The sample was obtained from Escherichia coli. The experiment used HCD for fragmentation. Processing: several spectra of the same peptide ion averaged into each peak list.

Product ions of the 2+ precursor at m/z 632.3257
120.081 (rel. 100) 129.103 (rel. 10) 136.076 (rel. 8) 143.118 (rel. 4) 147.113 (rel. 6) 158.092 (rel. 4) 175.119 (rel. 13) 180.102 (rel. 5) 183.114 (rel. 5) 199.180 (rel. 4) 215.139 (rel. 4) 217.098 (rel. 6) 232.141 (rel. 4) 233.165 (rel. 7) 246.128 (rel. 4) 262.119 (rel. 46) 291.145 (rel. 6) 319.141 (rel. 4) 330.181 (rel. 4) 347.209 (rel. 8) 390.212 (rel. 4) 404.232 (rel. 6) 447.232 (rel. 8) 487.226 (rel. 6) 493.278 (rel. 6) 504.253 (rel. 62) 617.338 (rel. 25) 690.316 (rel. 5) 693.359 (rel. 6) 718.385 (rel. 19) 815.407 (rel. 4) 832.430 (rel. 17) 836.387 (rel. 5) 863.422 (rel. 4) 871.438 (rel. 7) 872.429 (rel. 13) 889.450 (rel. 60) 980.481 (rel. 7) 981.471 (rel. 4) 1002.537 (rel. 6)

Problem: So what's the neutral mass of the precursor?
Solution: From (m/z − 1.00728) × 2 we get 1262.637 Da.

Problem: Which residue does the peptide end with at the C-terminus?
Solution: Arginine, symbol R.

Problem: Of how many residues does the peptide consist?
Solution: Residue count: 14.

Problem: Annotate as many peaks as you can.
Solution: immonium F (120.08), y1-NH3 (158.09), y1 (175.12), internal TI (215.14), y2 (232.14), b3 (262.12), y4 (390.21), y5 (447.23), y6-NH3 (487.23), y6 (504.25), y7 (617.34), y8 (718.39), y9-NH3 (815.41), y9 (832.43), y10-H2O (871.44), y10-NH3 (872.43), y10 (889.45), y11 (1002.54)

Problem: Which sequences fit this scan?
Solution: GGFLGNTIGGGTGR
Assignment confidence: 99%
Not ruled out: -

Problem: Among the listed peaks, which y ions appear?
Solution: y1, y2, y4, y5, y6, y7, y8, y9, y10 and y11.

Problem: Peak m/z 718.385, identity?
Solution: What appears at m/z 718.385 is y8, namely the last 8 residues (TIGGGTGR), charge 1+.

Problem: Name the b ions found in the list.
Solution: b3.

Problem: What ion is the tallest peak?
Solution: m/z 120.081 is identified as immonium F, representing the immonium ion of phenylalanine.